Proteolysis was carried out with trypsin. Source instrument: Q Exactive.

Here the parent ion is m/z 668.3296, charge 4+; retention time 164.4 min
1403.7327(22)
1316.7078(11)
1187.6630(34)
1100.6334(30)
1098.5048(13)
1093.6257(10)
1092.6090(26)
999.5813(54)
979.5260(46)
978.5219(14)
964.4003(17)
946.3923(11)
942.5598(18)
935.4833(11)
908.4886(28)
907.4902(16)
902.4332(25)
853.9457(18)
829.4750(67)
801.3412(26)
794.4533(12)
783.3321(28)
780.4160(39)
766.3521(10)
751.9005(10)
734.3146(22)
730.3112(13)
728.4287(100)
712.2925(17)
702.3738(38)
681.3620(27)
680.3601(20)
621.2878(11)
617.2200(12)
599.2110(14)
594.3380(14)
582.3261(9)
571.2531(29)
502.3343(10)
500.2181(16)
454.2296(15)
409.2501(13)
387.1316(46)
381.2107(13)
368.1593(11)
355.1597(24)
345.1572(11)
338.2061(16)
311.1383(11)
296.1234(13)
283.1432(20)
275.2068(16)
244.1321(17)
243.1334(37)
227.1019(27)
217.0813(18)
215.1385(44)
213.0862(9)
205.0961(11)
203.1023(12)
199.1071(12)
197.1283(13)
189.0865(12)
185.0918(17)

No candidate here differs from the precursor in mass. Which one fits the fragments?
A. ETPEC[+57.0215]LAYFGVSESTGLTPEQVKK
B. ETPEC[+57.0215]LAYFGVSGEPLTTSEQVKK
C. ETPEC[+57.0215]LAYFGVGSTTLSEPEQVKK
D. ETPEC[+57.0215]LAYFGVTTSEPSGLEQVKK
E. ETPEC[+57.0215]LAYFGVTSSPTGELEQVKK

A: ETPEC[+57.0215]LAYFGVSESTGLTPEQVKK. How many b and y ions match? 20 for A, 13 for B, 13 for C, 12 for D and 12 for E.

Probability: 0.99
Annotated peaks: 275.2068 y2, 502.3343 y4, 728.4287 y6, 829.4750 y7, 942.5598 y8, 999.5813 y9, 1100.6334 y10, 1187.6630 y11, 594.3380 y11^2, 1316.7078 y12, 1403.7327 y13, 702.3738 y13^2, 751.9005 y14^2, 780.4160 y15^2, 853.9457 y16^2, 935.4833 y17^2, 617.2200 b5, 730.3112 b6, 801.3412 b7, 964.4003 b8, 213.0862 b2-H2O, 599.2110 b5-H2O, 712.2925 b6-H2O, 783.3321 b7-H2O, 946.3923 b8-H2O, 203.1023 a2, 189.0865 int(ST), 197.1283 int(LT-H2O), 199.1071 int(TP), 205.0961 int(FG), 215.1385 int(LT), 217.0813 int(SE), 227.1019 int(PE), 283.1432 int(YF-CO), 311.1383 int(YF), 345.1572 int(C[+57.0215]LA), 355.1597 int(PEQ), 368.1593 int(YFG), 387.1316 int(PEC[+57.0215]), 454.2296 int(PEQV), 500.2181 int(PEC[+57.0215]L), 571.2531 int(PEC[+57.0215]LA), 582.3261 int(PEQVK), 734.3146 int(PEC[+57.0215]LAY)
Probable co-eluting peptide: ELIANLGEIYAK (2+), giving 243.1334 b2, 381.2107 y3, 680.3601 y6, 907.4902 y8, 978.5219 y9